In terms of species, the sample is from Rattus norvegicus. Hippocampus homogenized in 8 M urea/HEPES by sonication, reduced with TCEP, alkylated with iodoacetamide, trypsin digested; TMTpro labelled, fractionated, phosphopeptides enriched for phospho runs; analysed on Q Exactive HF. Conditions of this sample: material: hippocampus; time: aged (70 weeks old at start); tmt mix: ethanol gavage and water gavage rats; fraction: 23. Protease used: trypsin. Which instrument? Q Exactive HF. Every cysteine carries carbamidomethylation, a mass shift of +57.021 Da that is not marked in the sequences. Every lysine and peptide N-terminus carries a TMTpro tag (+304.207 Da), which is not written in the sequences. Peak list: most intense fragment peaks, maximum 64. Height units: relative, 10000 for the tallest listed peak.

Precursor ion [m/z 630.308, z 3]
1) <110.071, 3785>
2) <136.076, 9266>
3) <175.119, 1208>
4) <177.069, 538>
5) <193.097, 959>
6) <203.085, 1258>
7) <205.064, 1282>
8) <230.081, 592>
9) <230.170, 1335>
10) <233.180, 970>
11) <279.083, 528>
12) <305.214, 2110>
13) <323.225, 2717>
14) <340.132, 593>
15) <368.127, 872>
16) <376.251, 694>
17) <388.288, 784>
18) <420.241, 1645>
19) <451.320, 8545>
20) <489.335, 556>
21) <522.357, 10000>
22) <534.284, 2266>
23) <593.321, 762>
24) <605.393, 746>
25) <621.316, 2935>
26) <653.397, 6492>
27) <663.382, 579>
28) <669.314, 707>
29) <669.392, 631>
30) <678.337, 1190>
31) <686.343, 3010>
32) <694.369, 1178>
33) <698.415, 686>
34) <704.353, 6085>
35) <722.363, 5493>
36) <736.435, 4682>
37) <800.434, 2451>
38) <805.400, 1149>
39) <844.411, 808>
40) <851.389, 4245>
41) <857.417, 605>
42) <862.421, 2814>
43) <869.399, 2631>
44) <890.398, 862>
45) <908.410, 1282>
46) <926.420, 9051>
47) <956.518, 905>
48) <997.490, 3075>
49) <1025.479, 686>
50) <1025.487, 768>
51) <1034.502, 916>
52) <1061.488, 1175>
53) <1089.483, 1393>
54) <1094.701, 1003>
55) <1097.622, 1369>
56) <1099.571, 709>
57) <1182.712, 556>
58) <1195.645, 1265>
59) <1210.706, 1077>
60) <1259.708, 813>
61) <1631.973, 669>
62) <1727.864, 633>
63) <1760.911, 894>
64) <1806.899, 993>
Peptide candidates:
1. DNSTM[Oxidation]GYM[Oxidation]MAK - 0.70
2. DNSTM[Oxidation]GYMM[Oxidation]AK - 0.30
Neutral mass: 1887.902 Da
Assigned peaks (first sequence): y1 = 451.320 | y2 = 522.357 | y3 = 653.397 | y4 = 800.434 | b1 = 420.241 | b2 = 534.284 | b3 = 621.316 | b4 = 722.363 | b5 = 869.399 | b6 = 926.420 | b7 = 1089.483 | y4-CH4SO = 736.435 | y6-CH4SO = 956.518 | y9-H2O 2+ = 669.314 | b4-H2O = 704.353 | b5-CH4SO = 805.400 | b5-H2O = 851.389 | b6-CH4SO = 862.421 | b6-H2O = 908.410 | b7-CH4SO = 1025.487 | a3 = 593.321 | a4 = 694.369 | a7 = 1061.488 | int(M[Oxidation]G-CO) = 177.069 | int(MA) = 203.085 | int(M[Oxidation]G) = 205.064 | int(M[Oxidation]M) = 279.083 | int(M[Oxidation]GY) = 368.127 | imm Y = 136.076 | tag ion = 305.214